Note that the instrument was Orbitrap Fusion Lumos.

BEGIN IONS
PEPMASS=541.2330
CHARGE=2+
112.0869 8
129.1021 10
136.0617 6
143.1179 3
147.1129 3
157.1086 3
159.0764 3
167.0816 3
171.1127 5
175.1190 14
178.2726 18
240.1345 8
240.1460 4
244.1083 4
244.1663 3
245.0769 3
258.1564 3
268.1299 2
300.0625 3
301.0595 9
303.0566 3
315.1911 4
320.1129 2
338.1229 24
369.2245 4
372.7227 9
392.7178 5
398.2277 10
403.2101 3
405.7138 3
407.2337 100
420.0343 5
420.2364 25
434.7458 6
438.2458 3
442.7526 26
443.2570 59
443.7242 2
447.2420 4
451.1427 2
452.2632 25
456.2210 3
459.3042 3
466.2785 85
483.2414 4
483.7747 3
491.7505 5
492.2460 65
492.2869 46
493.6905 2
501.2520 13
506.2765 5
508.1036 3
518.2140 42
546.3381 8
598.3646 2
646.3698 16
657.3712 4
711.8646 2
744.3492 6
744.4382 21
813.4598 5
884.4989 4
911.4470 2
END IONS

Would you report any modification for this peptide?
Yes, the peptide is modified: phosphorylation on T2 and phosphorylation on T4.

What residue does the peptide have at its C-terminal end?
That is arginine (R).

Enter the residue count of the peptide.
8 amino acid residues.

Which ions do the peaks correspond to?
* 466.2785 = y4
* 492.2460 = p-H3PO4^2+
* 518.2140 = b4-H3PO4
* 338.1229 = b2
* 646.3698 = y6-H3PO4
* 175.1190 = y1
* 112.0869 = Imm-R-NH3
* 744.3492 = y6
* 369.2245 = y3
* 240.1460 = b2-H3PO4
* 157.1086 = y1-H2O
* 320.1129 = b2-H2O

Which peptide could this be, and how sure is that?
  RT(+79.97)PT(+79.97)PPPR, probability 0.99

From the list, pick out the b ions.
b2.

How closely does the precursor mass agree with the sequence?
Referenced to the computed m/z of 541.2332, the error is -0.4 ppm.

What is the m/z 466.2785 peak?
Identity of m/z 466.2785: y4 - the last 4 residues (PPPR), charge 1+.